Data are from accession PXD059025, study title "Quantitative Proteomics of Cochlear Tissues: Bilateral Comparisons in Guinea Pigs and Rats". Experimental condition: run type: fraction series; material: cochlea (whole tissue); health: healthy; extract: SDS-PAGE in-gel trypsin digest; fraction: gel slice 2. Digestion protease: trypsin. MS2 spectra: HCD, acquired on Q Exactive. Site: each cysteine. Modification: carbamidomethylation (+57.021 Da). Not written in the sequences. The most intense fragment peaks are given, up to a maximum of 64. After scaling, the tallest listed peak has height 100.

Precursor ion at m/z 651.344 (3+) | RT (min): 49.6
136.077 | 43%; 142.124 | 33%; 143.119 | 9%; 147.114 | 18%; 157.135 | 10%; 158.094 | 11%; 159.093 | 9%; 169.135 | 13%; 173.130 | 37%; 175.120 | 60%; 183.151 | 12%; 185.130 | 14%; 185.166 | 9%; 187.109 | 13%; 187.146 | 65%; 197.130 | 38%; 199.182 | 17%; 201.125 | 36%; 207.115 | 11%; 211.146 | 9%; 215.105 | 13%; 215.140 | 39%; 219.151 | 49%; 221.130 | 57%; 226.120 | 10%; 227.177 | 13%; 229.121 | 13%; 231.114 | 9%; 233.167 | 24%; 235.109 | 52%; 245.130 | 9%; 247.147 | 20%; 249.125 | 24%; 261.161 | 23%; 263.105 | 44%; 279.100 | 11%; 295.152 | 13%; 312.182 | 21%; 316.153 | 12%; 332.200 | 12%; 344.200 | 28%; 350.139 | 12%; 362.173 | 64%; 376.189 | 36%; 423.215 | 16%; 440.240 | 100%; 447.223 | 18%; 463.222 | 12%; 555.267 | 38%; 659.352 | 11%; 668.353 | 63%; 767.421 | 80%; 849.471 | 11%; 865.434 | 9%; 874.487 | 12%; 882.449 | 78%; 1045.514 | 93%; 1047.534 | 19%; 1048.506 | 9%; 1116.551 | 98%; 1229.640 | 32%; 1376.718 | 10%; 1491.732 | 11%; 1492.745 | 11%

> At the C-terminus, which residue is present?
Arginine, R.

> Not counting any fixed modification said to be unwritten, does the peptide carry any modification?
No, nothing to report.

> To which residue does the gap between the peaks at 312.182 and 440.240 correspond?
A gap of 128.058 fits glutamine (Q), residue mass 128.059.

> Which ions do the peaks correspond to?
m/z 175.12: y1
m/z 312.18: y2
m/z 440.24: y3
m/z 555.27: y4
m/z 668.35: y5
m/z 767.42: y6
m/z 882.45: y7
m/z 1045.51: y8
m/z 1116.55: y9
m/z 1229.64: y10
m/z 1491.73: y12
m/z 215.14: b2
m/z 158.09: y1-NH3
m/z 295.15: y2-NH3
m/z 423.22: y3-NH3
m/z 197.13: b2-H2O
m/z 344.20: b3-H2O
m/z 187.15: a2
m/z 157.14: internal-LA-CO
m/z 185.13: internal-LA
m/z 187.11: internal-VD-CO
m/z 201.13: internal-LD-CO
m/z 207.12: internal-AY-CO
m/z 215.11: internal-VD
m/z 219.15: internal-FV-CO
m/z 221.13: internal-TF-CO
m/z 229.12: internal-LD
m/z 231.11: internal-TF-H2O
m/z 233.17: internal-FL-CO
m/z 235.11: internal-AY
m/z 247.15: internal-FV
m/z 249.13: internal-TF
m/z 261.16: internal-FL
m/z 263.11: internal-DF
m/z 279.10: internal-YD
m/z 332.20: internal-FLA
m/z 350.14: internal-AYD
m/z 362.17: internal-FVD
m/z 376.19: internal-DFL
m/z 463.22: internal-TFVD
m/z 136.08: Y immonium
m/z 1492.75: y12 13C

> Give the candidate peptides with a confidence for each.
- ITFVDFLAYDVLDQHR [99%]

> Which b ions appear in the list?
b2.

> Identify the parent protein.
Glutathione S-transferase (Gstm2, Q91Y83, Cavia porcellus), residues 153 to 168.

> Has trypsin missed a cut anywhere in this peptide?
It has none.

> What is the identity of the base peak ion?
It is y3 at m/z 440.240: the last 3 residues (QHR), charge 1+.